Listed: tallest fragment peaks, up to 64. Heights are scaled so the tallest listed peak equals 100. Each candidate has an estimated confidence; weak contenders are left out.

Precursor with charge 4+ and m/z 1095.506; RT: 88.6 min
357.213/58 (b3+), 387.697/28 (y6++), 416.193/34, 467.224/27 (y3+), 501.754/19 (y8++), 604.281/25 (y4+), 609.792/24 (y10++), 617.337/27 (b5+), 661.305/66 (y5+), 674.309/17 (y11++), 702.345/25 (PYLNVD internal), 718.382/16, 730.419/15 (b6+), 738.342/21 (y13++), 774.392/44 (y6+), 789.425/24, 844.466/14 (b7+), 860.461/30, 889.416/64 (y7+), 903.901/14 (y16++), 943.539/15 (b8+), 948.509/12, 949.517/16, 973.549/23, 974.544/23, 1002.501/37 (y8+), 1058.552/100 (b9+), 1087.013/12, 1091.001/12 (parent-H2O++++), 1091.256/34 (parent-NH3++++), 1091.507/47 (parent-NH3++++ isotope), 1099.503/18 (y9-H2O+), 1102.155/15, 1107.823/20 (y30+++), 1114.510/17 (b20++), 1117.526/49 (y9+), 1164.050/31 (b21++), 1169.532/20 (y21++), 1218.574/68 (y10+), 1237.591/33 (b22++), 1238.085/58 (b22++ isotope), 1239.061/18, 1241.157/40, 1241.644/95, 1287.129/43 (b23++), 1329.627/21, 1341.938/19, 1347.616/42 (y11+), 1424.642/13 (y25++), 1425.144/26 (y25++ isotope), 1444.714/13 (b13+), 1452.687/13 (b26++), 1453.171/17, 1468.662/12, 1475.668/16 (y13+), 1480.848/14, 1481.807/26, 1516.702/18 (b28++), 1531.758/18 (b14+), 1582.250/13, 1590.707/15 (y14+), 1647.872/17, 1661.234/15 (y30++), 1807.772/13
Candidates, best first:
- KLDPYLNVDPGTMSPFEHGEVFVTDDGAETDLDLGHYER: near certain
Modified residues: none | Elemental formula: C193H284N48O67S | Explained intensity: 71% | Backbone bonds with an ion: 24 of 38 | From protein: CTP synthase (pyrG, A1B8D4) | Location: 39-77 | Observed mass: 4377.995 Da
Apparently also in the isolation window: VSLTYNSPIEHDFEMTESGGLLAATGQGTVR, charge 3, m/z 1094.20; its peaks: y7+ 718.382, y8+ 789.425, y9+ 860.461, y10+ 973.549

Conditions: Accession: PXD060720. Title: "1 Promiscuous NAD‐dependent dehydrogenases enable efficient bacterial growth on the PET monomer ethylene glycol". Sample species: Paracoccus denitrificans SD1. Sample conditions: material: cells. For digestion, trypsin was used. Acquisition details: instrument Orbitrap Exploris 480, fragmentation HCD.